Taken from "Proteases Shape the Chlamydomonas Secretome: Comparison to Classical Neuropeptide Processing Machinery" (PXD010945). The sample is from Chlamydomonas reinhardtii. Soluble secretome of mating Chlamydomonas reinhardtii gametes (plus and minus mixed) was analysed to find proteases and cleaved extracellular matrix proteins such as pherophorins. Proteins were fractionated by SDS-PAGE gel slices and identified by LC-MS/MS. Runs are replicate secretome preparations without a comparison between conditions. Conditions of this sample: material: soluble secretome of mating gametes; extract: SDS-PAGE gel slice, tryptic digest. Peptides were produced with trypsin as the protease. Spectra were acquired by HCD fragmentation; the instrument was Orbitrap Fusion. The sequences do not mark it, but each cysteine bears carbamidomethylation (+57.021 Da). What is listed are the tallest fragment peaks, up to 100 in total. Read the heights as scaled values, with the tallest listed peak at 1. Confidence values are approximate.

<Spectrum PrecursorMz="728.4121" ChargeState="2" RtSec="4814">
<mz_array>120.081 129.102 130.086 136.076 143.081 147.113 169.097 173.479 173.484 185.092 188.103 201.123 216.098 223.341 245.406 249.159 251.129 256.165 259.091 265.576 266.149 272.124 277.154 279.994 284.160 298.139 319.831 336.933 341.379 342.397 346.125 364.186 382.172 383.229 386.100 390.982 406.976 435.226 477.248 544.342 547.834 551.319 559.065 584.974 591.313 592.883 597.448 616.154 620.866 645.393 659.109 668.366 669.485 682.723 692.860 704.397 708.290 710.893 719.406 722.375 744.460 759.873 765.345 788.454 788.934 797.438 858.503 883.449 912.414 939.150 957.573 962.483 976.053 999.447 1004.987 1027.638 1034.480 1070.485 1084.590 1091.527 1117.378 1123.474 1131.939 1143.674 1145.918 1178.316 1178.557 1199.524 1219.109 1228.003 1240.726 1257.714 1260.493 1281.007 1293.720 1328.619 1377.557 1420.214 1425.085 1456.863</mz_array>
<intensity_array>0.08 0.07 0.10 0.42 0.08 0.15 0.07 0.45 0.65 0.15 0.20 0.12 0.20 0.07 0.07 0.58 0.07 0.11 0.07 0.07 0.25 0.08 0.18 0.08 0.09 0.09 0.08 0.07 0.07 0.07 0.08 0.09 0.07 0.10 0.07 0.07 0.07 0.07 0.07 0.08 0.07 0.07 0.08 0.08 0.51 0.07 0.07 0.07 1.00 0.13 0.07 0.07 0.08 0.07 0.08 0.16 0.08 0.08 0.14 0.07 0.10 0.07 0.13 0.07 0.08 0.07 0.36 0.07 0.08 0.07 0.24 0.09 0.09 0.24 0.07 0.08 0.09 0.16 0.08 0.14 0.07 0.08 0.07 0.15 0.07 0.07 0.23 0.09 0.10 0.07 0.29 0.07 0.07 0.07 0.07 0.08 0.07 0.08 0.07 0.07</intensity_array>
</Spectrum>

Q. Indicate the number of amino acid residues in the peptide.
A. 14 residues.

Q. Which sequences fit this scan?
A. NTPSVVNVTNLAVK (almost certain, 99%)

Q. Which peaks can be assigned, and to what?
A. y(1)-H2O (129.102), y(1)-NH3 (130.086), y(1) (147.113), a(2) (188.103), b(2) (216.098), int. PSV-H2O (266.149), int. PSV (284.160), b(4)-H2O (382.172), int. PSVV (383.229), y(5) (544.342), y(12) 2+ (620.866), y(6) (645.393), precursor-H2O 2+ (719.406), y(7) (744.460), y(8) (858.503), y(9) (957.573), y(11) (1143.674), y(12) (1240.726)
Further peaks fit a co-eluting peptide: LYSEEELPAEFK (2+, m/z 727.86): b(2) (277.154), b(3) (364.186), y(5) (591.313), y(6) (704.397), y(8) (962.483), y(9) (1091.527), y(10) (1178.557)